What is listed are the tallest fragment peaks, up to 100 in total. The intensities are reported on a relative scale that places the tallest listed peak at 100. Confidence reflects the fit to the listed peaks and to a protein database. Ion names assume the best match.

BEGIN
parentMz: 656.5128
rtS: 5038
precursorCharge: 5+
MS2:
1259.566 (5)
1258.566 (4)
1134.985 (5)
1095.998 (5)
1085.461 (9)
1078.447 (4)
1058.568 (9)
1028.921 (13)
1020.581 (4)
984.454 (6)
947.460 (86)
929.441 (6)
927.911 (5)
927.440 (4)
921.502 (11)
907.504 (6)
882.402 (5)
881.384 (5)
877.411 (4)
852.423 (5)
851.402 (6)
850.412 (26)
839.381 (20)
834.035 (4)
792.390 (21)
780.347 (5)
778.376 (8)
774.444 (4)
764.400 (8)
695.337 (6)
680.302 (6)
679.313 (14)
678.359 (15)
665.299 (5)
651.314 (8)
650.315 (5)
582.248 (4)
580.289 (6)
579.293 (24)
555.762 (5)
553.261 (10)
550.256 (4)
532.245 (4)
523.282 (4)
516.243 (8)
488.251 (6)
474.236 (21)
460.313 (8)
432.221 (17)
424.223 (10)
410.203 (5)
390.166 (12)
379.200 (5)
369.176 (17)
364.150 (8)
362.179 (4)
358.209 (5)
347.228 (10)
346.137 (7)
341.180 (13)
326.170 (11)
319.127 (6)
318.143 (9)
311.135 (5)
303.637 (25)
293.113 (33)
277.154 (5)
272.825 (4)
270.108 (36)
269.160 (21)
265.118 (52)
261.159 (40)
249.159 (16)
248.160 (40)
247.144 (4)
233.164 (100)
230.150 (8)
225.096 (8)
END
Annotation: {"y2 +TK": 248.16, "y3 +V": 347.23, "y4 +I": 460.31, "y7 +NAE": 774.44, "y8 +F": 921.50, "y9 +H": 1058.57, "y18++": 1096.00, "y21++ +PVE": 1258.57, "y21+++": 839.38, "b2 +FL": 261.16, "b3 +Y": 424.22, "b4 +E": 553.26, "b5 +P": 650.32, "y2-H2O": 230.15, "a2": 233.16, "internal-PVE": 326.17, "internal-YEP": 390.17}
ID: FLYEPLPVESHLDHC[+57.0215]MHDHFNAEIVTK
Posterior probability: 0.90
PTMs: carbamidomethylation on C15
Theoretical neutral mass: 3277.5325 Da
Precursor error: -1.5 ppm
Matched intensity: 31%
Bonds covered: 12 of 26
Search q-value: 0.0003
Species: Homo sapiens
Stretches of unproven order: F1-L2, P7-E9, S10-D18, N21-E23, T26-K27

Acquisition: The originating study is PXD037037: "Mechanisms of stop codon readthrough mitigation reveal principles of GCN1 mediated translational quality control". The study covers Caenorhabditis elegans and Homo sapiens. The proteins underwent trypsin digestion. Instrument: Q Exactive HF; fragmentation: HCD.